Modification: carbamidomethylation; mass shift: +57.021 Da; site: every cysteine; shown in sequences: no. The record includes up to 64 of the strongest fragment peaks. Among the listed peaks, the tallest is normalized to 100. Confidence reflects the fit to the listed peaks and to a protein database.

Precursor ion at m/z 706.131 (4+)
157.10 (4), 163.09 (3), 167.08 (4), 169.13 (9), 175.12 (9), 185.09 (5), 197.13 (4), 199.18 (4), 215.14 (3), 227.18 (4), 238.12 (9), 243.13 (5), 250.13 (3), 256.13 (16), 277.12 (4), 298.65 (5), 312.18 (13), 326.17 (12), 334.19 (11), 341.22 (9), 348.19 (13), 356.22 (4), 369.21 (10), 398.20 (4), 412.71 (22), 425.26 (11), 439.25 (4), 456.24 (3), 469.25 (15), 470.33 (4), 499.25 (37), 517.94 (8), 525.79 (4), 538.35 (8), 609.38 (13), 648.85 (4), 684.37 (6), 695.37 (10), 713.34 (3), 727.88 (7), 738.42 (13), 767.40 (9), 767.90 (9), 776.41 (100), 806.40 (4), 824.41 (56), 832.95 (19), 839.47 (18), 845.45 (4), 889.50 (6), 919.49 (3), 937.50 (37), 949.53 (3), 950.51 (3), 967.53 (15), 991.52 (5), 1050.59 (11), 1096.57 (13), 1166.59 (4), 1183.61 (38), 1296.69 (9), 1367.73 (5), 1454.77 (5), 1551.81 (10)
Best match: [+43.0058]-M[+15.9949]SSLQPVELLLPSALSEQTEALIHR
Probability correct: 90%
Elemental formula: C122H205N33O41S; Share of listed intensity explained: 62%; Cleavages seen: 16 of 24; Protein: DNA mismatch repair protein Msh3 (MSH3, P20585); Protein's organism: Homo sapiens; Observed mass: 2820.495 Da; Stretches of unproven order: M1-L9
Explained peaks: 175.12 is y1, 312.18 is y2, 425.26 is y3, 538.35 is y4, 609.38 is y5, 738.42 is y6, 839.47 is y7, 967.53 is y8, 1096.57 is y9, 1183.61 is y10, 1296.69 is y11, 648.85 is y11^2, 684.37 is y12^2, 727.88 is y13^2, 1551.81 is y14, 776.41 is y14^2, 517.94 is y14^3, 832.95 is y15^2, 889.50 is y16^2, 1367.73 is b12, 950.51 is y8-17, 767.40 is y14-18^2, 157.10 is internal PS-28, 167.08 is internal PS-18, 169.13 is internal PV-28, 185.09 is internal PS, 197.13 is internal PV, 199.18 is internal LL-28, 215.14 is internal EL-28, 227.18 is internal LL, 238.12 is internal PSA-18, 243.13 is internal EL, 256.13 is internal PSA, 326.17 is internal PVE, 356.22 is internal ELL, 369.21 is internal LPSA, 439.25 is internal PVEL, 456.24 is internal PSALS, 767.90 is y14-18^2 iso1

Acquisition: Organism(s): Homo sapiens. Urea lysis, TCEP/iodoacetamide, Lys-C then trypsin digestion, C18 desalting, hSAX fractionation pooled into 4 fractions; nanoLC C18 50 cm, 220 min gradient, Q Exactive Top10 HCD, label-free quantification. The sample: strain: NB4; material: cells; medium: RPMI-1640; method: label-free nanoLC-MS/MS, Q Exactive, Top10 HCD. Proteins were subjected to digestion with trypsin. Fragmentation by HCD.